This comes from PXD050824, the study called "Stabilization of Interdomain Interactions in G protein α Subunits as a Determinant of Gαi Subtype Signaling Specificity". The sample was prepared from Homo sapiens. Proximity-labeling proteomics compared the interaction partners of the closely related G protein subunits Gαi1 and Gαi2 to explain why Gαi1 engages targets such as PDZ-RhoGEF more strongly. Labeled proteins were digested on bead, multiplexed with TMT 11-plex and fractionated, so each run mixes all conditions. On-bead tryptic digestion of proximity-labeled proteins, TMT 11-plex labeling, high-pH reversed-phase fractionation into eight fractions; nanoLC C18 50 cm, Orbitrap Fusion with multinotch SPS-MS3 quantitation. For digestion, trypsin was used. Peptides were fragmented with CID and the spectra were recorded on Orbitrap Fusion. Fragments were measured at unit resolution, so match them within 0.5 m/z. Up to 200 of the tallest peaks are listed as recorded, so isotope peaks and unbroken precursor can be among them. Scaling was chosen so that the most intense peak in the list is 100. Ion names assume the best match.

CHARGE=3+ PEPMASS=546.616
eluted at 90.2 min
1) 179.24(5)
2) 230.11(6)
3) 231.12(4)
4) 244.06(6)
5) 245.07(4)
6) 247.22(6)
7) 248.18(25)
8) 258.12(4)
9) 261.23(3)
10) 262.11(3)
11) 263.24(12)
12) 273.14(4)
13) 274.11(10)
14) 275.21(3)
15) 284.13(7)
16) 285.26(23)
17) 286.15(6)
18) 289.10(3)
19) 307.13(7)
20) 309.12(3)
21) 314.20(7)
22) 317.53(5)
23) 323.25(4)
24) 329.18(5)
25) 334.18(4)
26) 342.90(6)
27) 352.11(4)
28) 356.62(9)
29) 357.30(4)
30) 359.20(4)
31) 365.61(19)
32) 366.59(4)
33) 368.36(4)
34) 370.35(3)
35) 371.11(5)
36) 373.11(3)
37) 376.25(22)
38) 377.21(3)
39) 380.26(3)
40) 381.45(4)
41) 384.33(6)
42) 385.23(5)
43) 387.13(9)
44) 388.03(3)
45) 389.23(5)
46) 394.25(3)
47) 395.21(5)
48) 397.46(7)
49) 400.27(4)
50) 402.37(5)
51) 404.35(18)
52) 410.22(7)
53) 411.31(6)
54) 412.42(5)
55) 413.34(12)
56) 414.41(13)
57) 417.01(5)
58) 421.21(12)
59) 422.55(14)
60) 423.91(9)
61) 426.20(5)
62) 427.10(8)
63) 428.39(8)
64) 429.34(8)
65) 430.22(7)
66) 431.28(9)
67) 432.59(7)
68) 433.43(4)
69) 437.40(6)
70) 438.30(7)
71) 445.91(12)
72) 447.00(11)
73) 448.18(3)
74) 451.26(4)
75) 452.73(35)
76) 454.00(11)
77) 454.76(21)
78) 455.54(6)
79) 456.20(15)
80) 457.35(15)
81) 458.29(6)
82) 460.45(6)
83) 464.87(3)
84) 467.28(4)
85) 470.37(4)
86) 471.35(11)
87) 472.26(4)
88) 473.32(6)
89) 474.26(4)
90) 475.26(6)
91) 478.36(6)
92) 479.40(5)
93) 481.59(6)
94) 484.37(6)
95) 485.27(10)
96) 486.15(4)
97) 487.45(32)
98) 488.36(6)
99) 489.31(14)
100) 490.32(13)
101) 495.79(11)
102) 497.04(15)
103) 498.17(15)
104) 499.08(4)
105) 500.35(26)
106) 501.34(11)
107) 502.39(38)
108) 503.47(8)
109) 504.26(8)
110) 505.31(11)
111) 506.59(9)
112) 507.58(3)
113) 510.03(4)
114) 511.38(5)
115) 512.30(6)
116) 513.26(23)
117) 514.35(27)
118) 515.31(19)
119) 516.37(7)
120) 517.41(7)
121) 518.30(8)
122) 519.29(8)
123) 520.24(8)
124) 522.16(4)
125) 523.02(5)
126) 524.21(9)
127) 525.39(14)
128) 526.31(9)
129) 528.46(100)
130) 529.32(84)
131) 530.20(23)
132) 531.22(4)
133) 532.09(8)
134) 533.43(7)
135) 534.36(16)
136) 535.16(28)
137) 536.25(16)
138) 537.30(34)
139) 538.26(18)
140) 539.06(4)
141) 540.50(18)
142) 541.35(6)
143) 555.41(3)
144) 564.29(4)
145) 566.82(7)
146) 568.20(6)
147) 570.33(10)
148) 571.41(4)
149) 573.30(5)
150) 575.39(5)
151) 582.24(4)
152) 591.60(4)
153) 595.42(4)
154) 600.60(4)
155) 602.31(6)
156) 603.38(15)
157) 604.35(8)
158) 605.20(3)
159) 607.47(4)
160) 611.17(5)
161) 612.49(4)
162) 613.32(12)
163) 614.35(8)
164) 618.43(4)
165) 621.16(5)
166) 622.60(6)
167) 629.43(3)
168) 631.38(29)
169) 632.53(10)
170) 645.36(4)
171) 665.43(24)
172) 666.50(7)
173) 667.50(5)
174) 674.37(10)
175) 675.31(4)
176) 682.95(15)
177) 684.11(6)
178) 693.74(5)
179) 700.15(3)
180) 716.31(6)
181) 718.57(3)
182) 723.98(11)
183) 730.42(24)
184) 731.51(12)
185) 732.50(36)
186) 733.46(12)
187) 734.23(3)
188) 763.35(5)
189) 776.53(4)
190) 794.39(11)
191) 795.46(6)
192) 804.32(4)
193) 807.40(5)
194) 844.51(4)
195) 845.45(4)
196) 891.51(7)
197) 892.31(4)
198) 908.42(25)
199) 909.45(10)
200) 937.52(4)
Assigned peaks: 274.11 y2 +VR | 421.21 y3 +F | 665.43 y5 +ED | 794.39 y6 +E | 908.42 y7 +N | 454.76 y7++ | 457.35 b2 +(+229.16)-QV | 631.38 b4 +SS | 730.42 b5 +V | 844.51 b6 +N | 487.45 b7++ +E | 682.95 b10++ +EDF | 732.50 b11++ +V | 613.32 b4-H2O | 458.29 b2 M+1 | 632.53 b4 M+1 | 666.50 y5 M+1 | 731.51 b5 M+1 | 795.46 y6 M+1 | 909.45 y7 M+1
Candidate: (+229.16)-QVSSVNEEDFVR
Estimated probability: 99%
Modifications: a TMT 6/10/11-plex tag on the N-terminus
Theoretical neutral mass: 1636.8260 Da
Matched intensity: 17%
Backbone bonds with an ion: 8 of 11
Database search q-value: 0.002
Observed mass: 1636.826 Da
Order taken from the database: Q1-V2, E8-D9